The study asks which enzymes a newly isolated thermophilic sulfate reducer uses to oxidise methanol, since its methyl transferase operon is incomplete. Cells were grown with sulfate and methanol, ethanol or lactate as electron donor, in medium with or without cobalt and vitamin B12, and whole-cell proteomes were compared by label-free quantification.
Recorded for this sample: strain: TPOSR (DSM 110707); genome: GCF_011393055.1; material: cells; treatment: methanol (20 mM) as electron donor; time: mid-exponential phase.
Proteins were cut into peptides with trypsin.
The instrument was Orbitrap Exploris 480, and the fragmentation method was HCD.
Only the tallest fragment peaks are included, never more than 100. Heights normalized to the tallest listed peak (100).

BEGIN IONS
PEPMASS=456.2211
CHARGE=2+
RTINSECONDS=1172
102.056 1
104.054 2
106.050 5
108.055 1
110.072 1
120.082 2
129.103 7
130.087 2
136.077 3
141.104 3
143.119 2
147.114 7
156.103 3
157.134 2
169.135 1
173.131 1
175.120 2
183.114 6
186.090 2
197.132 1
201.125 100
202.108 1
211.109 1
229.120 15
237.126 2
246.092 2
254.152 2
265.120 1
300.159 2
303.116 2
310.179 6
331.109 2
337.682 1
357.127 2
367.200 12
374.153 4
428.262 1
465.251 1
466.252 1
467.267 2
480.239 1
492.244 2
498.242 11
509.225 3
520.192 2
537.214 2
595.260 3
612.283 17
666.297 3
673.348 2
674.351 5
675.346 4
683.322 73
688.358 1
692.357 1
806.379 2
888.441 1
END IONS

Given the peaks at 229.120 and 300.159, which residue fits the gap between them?
Here the gap is 71.039, a match for alanine (A) with its residue mass of 71.037.

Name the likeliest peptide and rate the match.
DLANMGYK
Posterior probability: 99%

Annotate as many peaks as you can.
ion	m/z
M immonium	104.054
y1-H2O	129.103
y1-NH3	130.087
Y immonium	136.077
y1	147.114
internal AN	186.090
a2	201.125
b2-H2O	211.109
b2	229.120
internal NM	246.092
b3	300.159
internal NMG	303.116
y2	310.179
y3	367.200
internal ANMG	374.153
y4	498.242
y5-NH3	595.260
y5	612.283
y6-NH3	666.297
y6	683.322

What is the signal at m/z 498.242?
That peak, m/z 498.242, is y4: the last 4 residues (MGYK), charge 1+.

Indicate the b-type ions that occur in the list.
b2 and b3.

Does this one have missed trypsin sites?
Count: 0.

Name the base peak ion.
The peak at m/z 201.125 is a2: the first 2 residues (DL), charge 1+, minus CO.